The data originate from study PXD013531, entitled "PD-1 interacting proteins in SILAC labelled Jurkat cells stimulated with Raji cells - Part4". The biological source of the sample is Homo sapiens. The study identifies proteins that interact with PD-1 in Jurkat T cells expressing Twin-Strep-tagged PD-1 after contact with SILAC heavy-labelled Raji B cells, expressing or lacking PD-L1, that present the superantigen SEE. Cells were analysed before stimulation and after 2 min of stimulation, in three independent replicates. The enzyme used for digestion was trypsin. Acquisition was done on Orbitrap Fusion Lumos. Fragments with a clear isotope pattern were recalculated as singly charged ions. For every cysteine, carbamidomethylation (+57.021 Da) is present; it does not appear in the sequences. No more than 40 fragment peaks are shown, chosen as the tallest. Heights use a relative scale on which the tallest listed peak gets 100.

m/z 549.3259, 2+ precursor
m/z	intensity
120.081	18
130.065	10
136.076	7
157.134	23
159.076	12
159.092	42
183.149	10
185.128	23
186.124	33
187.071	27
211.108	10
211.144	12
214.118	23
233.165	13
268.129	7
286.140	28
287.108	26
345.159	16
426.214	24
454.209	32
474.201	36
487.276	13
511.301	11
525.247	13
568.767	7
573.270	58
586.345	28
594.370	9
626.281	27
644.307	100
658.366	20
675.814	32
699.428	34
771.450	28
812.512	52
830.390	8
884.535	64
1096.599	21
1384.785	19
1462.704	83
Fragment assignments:
mz,ion
487.276,y4
586.345,y5 +V
699.428,y6 +L
812.512,y7 +L
187.071,b2 +DA
286.140,b3 +V
268.129,b3-H2O
159.076,a2
120.081,imm(F)
Proposed sequence: DAVLLVFANK(+8)
How sure: 0.99
Modified residues: a heavy SILAC label on K10
Formula: C45[13C]6H84N10[15N]2O14
Bonds covered: 5 of 9
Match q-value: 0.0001
Observed mass: 1096.637 Da